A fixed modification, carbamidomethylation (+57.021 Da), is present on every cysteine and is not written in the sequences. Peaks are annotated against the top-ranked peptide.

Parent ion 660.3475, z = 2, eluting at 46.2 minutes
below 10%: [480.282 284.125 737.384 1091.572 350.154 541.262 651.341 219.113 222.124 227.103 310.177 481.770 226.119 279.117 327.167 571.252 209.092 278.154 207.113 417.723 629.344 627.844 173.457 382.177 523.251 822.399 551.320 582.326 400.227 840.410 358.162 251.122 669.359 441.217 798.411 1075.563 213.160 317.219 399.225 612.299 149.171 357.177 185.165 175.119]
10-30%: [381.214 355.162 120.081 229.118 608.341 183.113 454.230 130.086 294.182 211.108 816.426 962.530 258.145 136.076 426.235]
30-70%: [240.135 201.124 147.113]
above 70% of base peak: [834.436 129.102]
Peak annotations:
m/z 147.113: y1
m/z 294.182: y2
m/z 381.214: y3
m/z 480.282: y4
m/z 551.320: y5
m/z 608.341: y6
m/z 737.384: y7
m/z 834.436: y8
m/z 417.723: y8^2
m/z 962.530: y9
m/z 481.770: y9^2
m/z 1091.572: y10
m/z 229.118: b2
m/z 358.162: b3
m/z 840.410: b8
m/z 129.102: y1-18
m/z 130.086: y1-17
m/z 816.426: y8-18
m/z 211.108: b2-18
m/z 822.399: b8-18
m/z 201.124: a2
m/z 651.341: precursor-18^2
m/z 209.092: internal PE-18
m/z 227.103: internal PE
m/z 240.135: internal EK-18
m/z 258.145: internal EK
m/z 284.125: internal PEG
m/z 355.162: internal PEGA
m/z 357.177: internal EGAV
m/z 454.230: internal PEGAV
m/z 541.262: internal PEGAVS
m/z 120.081: imm F
Peptide matches:
- EVEKPEGAVSFK - firm, 99%
Mass error: +2.7 ppm | Explained intensity: 79% | Bond coverage: 10 of 11 | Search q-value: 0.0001 | Protein: CinA-like protein (FN1929, Q8RHR9) | Position in protein: 116-127 | Species: Fusobacterium nucleatum | Neutral mass: 1318.680 Da | Order not shown by the fragments: E1-V2

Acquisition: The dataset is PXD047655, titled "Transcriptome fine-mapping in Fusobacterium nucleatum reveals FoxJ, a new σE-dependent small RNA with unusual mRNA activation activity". This sample is of Fusobacterium nucleatum subsp. nucleatum ATCC 23726 origin. Protein cleavage by trypsin. MS instrument: Orbitrap Fusion | fragmentation: HCD.